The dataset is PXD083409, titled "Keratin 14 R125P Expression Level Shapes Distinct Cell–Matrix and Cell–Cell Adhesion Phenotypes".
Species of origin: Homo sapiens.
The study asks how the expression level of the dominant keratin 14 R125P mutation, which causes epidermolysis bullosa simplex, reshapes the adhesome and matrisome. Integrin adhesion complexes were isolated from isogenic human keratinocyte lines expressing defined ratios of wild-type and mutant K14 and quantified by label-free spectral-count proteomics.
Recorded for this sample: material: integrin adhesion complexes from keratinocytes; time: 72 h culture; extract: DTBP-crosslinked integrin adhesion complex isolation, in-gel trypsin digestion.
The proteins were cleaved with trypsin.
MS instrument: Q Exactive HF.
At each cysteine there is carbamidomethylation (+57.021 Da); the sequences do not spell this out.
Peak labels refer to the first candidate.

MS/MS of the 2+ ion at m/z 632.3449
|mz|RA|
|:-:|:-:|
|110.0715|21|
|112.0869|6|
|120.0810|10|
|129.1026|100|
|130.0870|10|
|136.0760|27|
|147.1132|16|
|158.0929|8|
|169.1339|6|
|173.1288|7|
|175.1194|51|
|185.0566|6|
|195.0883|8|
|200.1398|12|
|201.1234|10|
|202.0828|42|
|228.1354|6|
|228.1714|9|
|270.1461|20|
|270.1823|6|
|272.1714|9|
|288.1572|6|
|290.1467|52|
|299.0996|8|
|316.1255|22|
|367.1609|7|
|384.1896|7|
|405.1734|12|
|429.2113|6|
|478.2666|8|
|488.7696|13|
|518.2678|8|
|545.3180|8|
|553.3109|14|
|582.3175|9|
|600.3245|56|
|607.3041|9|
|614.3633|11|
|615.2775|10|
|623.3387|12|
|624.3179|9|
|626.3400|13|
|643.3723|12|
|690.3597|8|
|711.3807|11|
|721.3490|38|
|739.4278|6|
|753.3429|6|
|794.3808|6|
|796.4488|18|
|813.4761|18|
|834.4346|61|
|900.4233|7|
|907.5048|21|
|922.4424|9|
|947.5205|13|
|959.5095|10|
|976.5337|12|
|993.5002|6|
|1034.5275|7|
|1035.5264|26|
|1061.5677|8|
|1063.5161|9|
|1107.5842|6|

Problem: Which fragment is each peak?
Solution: [(175.1194, "y1 +R"), (272.1714, "y2 +P"), (643.3723, "y6"), (813.4761, "y8 +GL"), (976.5337, "y9 +Y"), (488.7696, "y9 2+"), (545.3180, "y10 2+ +L"), (288.1572, "b3 +SSL"), (158.0929, "y1-NH3"), (626.3400, "y6-NH3"), (739.4278, "y7-NH3"), (796.4488, "y8-NH3"), (959.5095, "y9-NH3"), (270.1461, "b3-H2O"), (623.3387, "precursor-H2O 2+"), (228.1354, "internal GLG"), (112.0869, "immonium R-NH3"), (136.0760, "immonium Y")]

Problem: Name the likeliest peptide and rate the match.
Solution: SSLYGLGASRPR 99%